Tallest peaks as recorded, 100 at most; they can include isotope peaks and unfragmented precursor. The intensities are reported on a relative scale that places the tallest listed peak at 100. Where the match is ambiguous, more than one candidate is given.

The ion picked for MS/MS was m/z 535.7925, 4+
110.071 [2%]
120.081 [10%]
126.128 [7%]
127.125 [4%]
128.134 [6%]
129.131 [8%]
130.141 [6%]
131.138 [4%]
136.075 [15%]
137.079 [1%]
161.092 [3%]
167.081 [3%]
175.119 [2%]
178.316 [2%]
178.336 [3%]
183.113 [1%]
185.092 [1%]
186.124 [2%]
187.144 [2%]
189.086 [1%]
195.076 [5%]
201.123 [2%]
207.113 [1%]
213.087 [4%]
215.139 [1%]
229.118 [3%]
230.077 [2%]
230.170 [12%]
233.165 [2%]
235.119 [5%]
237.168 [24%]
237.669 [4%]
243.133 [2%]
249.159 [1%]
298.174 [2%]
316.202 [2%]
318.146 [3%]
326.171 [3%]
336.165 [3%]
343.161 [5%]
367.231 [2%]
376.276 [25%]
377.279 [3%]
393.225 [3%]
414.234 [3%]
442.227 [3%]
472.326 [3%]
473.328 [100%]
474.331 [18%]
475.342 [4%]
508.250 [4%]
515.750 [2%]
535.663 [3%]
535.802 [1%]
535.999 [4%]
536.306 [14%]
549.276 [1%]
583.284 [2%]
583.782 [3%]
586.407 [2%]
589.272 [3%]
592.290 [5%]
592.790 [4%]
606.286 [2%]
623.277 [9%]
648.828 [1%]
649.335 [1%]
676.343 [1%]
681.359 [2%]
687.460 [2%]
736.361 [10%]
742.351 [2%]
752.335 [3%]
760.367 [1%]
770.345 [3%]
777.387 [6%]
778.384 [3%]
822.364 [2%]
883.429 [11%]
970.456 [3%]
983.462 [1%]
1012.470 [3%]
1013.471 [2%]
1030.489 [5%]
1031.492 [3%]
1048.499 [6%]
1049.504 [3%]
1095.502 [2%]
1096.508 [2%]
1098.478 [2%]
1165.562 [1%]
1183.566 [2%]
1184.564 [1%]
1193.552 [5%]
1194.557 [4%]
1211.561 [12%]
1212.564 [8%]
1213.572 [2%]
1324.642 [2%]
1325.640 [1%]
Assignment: LDNVPHTPSSYIETLPK[+229.1629] [99%]
Mass error: -0.3 ppm
Share of listed intensity explained: 68%
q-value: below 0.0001
Source protein: Nucleosome assembly protein 1-like 4 (NAP1L4, Q99733)
Order not shown by the fragments: L1-D2, P5-H6, P8-S10
Matched peaks:
* 376.28 = y1
* 473.33 = y2
* 237.17 = y2++
* 586.41 = y3
* 687.46 = y4
* 229.12 = b2
* 343.16 = b3
* 442.23 = b4
* 676.34 = b6
* 777.39 = b7
* 1048.50 = b10
* 1211.56 = b11
* 606.29 = b11++
* 1324.64 = b12
* 760.37 = b7-NH3
* 1030.49 = b10-H2O
* 515.75 = b10-H2O++
* 1193.55 = b11-H2O
* 201.12 = a2
* 414.23 = a4
* 1183.57 = a11
* 167.08 = internal PS-H2O
* 185.09 = internal PS
* 187.14 = internal TL-CO
* 215.14 = internal TL
* 230.08 = internal DN
* 235.12 = internal PH
* 243.13 = internal IE
* 336.17 = internal PHT
* 110.07 = H immonium
* 136.08 = Y immonium
* 230.17 = intact tag
* 126.13 = reporter ion
* 127.13 = reporter ion
* 128.13 = reporter ion
* 129.13 = reporter ion
* 130.14 = reporter ion
* 131.14 = reporter ion
* 137.08 = Y immonium 13C
* 237.67 = y2++ 13C
* 377.28 = y1 13C
* 474.33 = y2 13C
* 778.38 = b7 13C
* 1031.49 = b10-H2O 13C
* 1049.50 = b10 13C
* 1184.56 = a11 13C
* 1194.56 = b11-H2O 13C
* 1212.56 = b11 13C
* 1213.57 = b11 13C2
* 1325.64 = b12 13C

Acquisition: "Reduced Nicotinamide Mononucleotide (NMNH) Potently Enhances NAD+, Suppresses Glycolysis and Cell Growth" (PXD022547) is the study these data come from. The sample material stems from Homo sapiens. Experimental condition: material: cultured cells. Proteolysis was carried out with trypsin. The instrument was Orbitrap Fusion Lumos, and the fragmentation method was HCD.